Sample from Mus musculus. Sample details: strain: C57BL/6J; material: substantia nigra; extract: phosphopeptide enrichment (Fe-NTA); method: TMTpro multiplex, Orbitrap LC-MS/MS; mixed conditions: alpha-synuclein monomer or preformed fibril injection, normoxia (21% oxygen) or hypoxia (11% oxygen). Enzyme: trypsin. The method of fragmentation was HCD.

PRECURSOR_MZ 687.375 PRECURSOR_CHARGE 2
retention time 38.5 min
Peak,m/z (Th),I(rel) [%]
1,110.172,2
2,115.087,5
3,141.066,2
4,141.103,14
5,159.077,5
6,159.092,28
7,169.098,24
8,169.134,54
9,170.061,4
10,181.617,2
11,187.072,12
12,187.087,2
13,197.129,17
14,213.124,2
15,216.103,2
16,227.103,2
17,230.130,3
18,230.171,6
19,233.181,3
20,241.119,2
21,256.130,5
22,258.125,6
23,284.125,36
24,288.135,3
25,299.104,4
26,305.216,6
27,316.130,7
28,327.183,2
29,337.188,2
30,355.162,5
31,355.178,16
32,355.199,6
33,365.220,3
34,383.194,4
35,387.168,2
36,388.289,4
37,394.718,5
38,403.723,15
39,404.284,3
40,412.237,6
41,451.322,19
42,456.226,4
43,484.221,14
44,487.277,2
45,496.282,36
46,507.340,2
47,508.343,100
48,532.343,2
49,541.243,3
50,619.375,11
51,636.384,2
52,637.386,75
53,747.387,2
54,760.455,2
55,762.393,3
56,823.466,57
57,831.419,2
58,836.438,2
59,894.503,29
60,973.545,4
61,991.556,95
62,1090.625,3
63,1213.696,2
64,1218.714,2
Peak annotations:
451.32,y1
508.34,y2
637.39,y3
823.47,y4
894.50,y5
991.56,y6
496.28,y6++
1090.63,y7
187.07,b2
284.13,b3
383.19,b4
619.38,y3-H2O
973.55,y6-H2O
487.28,y6-H2O++
159.08,a2
256.13,a3
355.20,a4
141.10,int(PA-CO)
169.10,int(PA)
169.13,int(PV-CO)
197.13,int(PV)
227.10,int(EP)
230.13,int(AW-CO)
258.13,int(AW)
288.14,int(WE-CO)
316.13,int(WE)
355.18,int(PAW)
365.22,int(PVPA)
387.17,int(AWE)
484.22,int(PAWE)
541.24,int(PAWEG)
159.09,W immonium
305.22,whole tag
Call: GEPVPAWEGK[TMTpro] (confident, 99%)
Modified residues: a TMTpro tag on K10; Theoretical neutral mass: 1372.7312 Da; Matched intensity: 87%; Bonds covered: 8 of 9; Protein: Microtubule-associated protein 1A (Map1a, Q9QYR6); Residues: 1638-1647; Observed mass: 1372.735 Da; Order not fixed by the main ion series: G1-E2